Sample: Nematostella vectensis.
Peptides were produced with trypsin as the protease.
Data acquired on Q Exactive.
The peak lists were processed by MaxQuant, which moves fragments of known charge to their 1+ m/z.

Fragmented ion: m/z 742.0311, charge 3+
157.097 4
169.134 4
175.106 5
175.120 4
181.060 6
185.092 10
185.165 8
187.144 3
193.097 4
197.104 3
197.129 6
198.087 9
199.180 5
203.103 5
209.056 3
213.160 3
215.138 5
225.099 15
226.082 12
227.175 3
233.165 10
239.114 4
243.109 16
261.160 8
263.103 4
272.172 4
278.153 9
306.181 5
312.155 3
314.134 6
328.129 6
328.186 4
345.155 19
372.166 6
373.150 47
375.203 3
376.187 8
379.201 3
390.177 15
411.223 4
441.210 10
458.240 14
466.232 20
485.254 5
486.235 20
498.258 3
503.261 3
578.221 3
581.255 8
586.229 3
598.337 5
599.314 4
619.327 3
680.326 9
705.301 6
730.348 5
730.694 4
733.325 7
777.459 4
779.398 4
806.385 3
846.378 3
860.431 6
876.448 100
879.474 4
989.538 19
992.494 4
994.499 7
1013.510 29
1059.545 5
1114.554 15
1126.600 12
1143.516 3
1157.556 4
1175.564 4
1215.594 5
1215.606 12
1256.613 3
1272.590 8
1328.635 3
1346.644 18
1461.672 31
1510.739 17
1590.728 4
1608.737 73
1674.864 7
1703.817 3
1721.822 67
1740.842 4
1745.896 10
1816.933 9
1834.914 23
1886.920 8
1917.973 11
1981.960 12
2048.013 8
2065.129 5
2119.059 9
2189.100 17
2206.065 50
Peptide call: QNFLLFDMTTHPVVDSTMK
Estimated confidence: 99%
Competing matches: nothing close
PTMs: none; Calculated mass: 2223.0704 Da; Share of listed intensity explained: 63%; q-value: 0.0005; Protein match: Golgi phosphoprotein 3 (NEMVEDRAFT_v1g181456, A7RSE7); Residues: 178-196; Organism: Nematostella vectensis; Observed mass: 2223.071 Da; Residues the ladder does not order: Q1-N2, M18-K19
Identified fragments: 876.448 -> y(8) | 1608.737 -> y(14) | 1721.822 -> y(15) | 373.150 -> b(3)-NH3 | 1461.672 -> y(13) | 1013.510 -> y(9) | 1834.914 -> y(16) | 486.235 -> b(4)-NH3 | 466.232 -> y(4) | 1346.644 -> y(12) | 243.109 -> b(2) | 1114.554 -> y(10) | 390.177 -> b(3) | 225.099 -> b(2)-H2O | 226.082 -> b(2)-NH3 | 1215.606 -> y(11) | 1981.960 -> y(17) | 233.165 -> int. FL-CO | 185.092 -> int. TT-H2O | 680.326 -> y(6) | 278.153 -> y(2) | 376.187 -> int. LFD | 261.160 -> int. FL | 581.255 -> y(5) | 372.166 -> b(3)-H2O | 197.129 -> int. PV | 860.431 -> b(7)-H2O | 175.106 -> int. TT-CO | 598.337 -> b(5)-H2O | 485.254 -> b(4)-H2O | 203.103 -> int. TT | 199.180 -> int. LL-CO | 1590.728 -> y(14)-H2O | 779.398 -> y(7) | 239.114 -> int. TH | 1740.842 -> b(15)-H2O | 169.134 -> int. PV-CO | 599.314 -> b(5)-NH3 | 263.103 -> int. FD | 411.223 -> int. PVVD | 1703.817 -> y(15)-H2O | 227.175 -> int. LL | 1328.635 -> y(12)-H2O | 379.201 -> y(3) | 498.258 -> y(9)-H2O 2+ | 503.261 -> b(4) | 375.203 -> int. NFL